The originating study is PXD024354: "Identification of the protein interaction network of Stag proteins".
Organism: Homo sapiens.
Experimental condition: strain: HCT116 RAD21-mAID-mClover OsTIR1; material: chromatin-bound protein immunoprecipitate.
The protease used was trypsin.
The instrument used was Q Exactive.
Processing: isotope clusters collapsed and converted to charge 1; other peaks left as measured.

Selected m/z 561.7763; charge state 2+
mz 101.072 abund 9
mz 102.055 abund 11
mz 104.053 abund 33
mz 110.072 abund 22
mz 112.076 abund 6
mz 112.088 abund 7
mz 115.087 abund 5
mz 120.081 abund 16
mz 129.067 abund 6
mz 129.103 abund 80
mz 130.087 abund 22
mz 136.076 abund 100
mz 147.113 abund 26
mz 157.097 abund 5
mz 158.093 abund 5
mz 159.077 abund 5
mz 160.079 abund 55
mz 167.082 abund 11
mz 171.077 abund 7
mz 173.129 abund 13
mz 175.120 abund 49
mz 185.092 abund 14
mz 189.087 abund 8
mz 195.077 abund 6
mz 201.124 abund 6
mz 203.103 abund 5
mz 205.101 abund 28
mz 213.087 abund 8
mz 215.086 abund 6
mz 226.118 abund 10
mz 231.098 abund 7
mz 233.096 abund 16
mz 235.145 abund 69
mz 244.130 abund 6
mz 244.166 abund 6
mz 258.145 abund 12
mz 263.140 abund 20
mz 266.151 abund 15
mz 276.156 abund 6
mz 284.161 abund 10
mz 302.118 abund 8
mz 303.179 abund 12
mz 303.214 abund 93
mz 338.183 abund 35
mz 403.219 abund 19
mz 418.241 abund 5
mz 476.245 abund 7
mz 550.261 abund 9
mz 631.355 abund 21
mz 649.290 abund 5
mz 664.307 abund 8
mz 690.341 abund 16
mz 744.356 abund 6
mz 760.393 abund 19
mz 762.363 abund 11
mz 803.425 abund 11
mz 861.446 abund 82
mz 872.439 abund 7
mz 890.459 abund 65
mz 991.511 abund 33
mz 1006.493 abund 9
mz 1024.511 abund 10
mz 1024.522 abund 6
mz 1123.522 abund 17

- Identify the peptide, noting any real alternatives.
  1. MTSIEREEK, very strong

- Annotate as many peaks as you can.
  y1 = 147.113; y2 = 276.156; y5 = 690.341; y6 = 803.425; y7 = 890.459; y8 = 991.511; b2 = 233.096; y1-18 = 129.103; y1-17 = 130.087; y2-18 = 258.145; b2-18 = 215.086; b3-18 = 302.118; a2 = 205.101; imm E = 102.055; imm M = 104.053; imm R-17 = 112.088